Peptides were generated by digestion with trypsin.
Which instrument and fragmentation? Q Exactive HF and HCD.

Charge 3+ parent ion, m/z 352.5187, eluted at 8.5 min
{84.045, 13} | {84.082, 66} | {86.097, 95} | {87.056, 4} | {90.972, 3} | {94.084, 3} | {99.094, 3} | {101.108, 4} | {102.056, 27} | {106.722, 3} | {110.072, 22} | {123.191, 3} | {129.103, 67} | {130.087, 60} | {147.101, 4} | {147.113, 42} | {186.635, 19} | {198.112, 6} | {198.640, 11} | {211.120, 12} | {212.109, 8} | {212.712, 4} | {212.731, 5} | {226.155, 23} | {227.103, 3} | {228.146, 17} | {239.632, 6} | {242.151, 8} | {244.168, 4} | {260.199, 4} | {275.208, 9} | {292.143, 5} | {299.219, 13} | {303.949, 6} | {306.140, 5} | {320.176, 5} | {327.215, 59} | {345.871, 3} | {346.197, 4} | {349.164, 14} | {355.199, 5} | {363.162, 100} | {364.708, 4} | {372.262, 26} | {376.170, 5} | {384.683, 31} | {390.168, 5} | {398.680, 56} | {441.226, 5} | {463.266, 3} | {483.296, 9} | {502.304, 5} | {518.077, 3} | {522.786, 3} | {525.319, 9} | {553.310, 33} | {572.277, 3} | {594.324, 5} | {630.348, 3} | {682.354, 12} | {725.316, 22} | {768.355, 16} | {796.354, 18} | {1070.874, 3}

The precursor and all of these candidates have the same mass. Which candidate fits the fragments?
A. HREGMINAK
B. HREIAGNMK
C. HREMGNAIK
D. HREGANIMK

Best fit: C
Matching b and y ions: 3 for A, 2 for B, 9 for C and 2 for D.

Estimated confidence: near certain
Assignments: 147.11 = y1, 260.20 = y2, 502.30 = y5, 212.11 = b3++, 306.14 = b5++, 725.32 = b6, 363.16 = b6++, 796.35 = b7, 398.68 = b7++, 129.10 = y1-H2O, 130.09 = y1-NH3, 390.17 = b7-NH3++, 768.36 = a7, 84.05 = immonium E-H2O, 84.08 = immonium K-NH3, 86.10 = immonium L/I, 87.06 = immonium N, 101.11 = immonium K, 102.06 = immonium E, 110.07 = immonium H
Probable second peptide in the scan: ARVPEEPKK (3+, m/z 351.87): 228.15 = b2, 275.21 = y2, 327.22 = b3, 372.26 = y3, 553.31 = b5, 630.35 = y5, 682.35 = b6